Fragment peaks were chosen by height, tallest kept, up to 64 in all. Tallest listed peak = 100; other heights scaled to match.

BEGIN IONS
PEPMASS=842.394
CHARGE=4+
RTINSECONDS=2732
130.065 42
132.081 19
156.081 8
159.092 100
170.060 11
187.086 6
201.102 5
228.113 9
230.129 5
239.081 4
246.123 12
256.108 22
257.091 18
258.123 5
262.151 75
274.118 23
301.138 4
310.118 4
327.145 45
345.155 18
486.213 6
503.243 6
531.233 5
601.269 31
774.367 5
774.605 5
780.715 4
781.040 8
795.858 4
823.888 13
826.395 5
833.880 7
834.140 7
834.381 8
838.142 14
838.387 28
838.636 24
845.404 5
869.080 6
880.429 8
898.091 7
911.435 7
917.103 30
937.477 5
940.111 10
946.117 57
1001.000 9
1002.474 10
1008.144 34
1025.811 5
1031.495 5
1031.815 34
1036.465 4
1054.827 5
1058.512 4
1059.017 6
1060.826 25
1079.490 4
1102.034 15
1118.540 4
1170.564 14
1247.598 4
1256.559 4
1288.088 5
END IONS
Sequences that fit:
1. WSAWSGSAGHHSDQLLSFRPVLC(cam)AN(deam)HSDSR (prob. 95%)
Modified residues: carbamidomethylation on C23 and deamidation on N25 | Chemical formula: C145H212N46O46S | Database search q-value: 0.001 | Taxon: Bos taurus | Measured neutral mass: 3365.547 Da | Order not shown by the fragments: Q14-L15, S17-R19, P20-N25, H26-D28, S29-R30
Annotated peaks:
W immonium 159.09
int. AW-CO 230.13
a2 246.12
b2-H2O 256.11
int. AW 258.12
y2 262.15
b2 274.12
y5++ 301.14
b3-H2O 327.15
b3 345.16
a4 503.24
b4 531.23
y5 601.27
y20+++ 780.72
y14++ 823.89
y21+++ 826.40
p-NH3++++ 838.14
p-NH3++++ isotope 838.39
p-NH3++++ 2nd isotope 838.64
y22+++ 845.40
y23+++ 869.08
y15++ 880.43
y24+++ 898.09
y25+++ 917.10
y26+++ 946.12
y17++ 1001.00
y27+++ 1008.14
y28+++ 1031.82
y18++ 1058.51
y18++ isotope 1059.02
y29+++ 1060.83
y19++ 1102.03
y20++ 1170.56
y11 1256.56

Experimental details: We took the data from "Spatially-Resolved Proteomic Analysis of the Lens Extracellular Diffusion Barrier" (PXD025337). Sample from Bos taurus. Recorded for this sample: material: lens cortex (laser capture microdissected). For digestion, trypsin was used. Run on Q Exactive Plus, fragmented with HCD.